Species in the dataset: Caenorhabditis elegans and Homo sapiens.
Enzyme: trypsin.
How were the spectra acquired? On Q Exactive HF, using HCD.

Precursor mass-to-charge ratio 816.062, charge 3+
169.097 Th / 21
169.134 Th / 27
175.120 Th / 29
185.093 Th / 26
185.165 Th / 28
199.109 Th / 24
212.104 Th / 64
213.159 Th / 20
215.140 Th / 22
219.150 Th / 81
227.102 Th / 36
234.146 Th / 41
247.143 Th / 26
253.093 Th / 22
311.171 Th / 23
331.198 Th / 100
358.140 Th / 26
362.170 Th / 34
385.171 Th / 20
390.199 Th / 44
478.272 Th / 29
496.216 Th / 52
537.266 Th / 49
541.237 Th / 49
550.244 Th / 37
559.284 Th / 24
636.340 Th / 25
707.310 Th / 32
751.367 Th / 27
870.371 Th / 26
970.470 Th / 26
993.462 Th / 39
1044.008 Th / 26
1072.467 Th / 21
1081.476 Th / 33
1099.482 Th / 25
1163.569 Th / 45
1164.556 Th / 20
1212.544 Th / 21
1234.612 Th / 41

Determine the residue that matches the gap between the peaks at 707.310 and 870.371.
The spacing of 163.061 matches tyrosine (Y), whose residue mass is 163.063.

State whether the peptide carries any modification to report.
Negative.

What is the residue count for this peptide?
A total of 23 residues.

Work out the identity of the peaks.
219.150	internal VF-28
212.104	internal PN
496.216	b5
541.237	b10-18(2+)
537.266	y5
1163.569	y11
390.199	y4
1234.612	y12
993.462	y9
550.244	b10(2+)
362.170	internal DVF
1081.476	b10-18
707.310	b7
751.367	y7
870.371	b8
247.143	internal VF
1099.482	b10
636.340	y6
253.093	internal HD
215.140	internal TL

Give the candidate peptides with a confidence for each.
AATHDPNYQTLAGLNQDVFGADK - firm, 99%